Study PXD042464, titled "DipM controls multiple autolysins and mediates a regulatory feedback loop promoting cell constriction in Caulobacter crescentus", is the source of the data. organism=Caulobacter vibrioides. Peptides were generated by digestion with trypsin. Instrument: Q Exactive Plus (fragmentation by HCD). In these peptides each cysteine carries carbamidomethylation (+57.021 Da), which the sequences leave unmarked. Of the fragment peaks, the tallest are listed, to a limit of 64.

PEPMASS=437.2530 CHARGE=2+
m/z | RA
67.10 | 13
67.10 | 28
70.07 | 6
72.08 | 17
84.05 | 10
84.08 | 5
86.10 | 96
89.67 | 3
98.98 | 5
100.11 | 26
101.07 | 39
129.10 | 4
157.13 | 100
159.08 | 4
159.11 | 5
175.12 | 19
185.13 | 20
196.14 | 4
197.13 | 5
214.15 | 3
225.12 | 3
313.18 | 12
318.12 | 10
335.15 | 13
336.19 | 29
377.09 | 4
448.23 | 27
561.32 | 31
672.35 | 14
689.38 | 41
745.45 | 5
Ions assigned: 84.05 (imm. Q-NH3) | 86.10 (imm. L/I) | 101.07 (imm. Q) | 157.13 (a2) | 175.12 (y1) | 185.13 (b2) | 313.18 (b3) | 318.12 (y2-NH3) | 335.15 (y2) | 448.23 (y3) | 561.32 (y4) | 672.35 (y5-NH3) | 689.38 (y5)
Proposed peptide: AIQILCR
Confidence: 99%
Formula: C37H68N12O10S; Monoisotopic mass: 872.4902 Da; Precursor error: +1.4 ppm; Intensity explained: 72%; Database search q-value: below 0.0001; Protein: ATP-dependent clp protease ATP-binding subunit ClpA (clpA, A0A0H3C9D6); Position in protein: 210-216; Observed mass: 872.491 Da; Order not fixed by the main ion series: A1-I2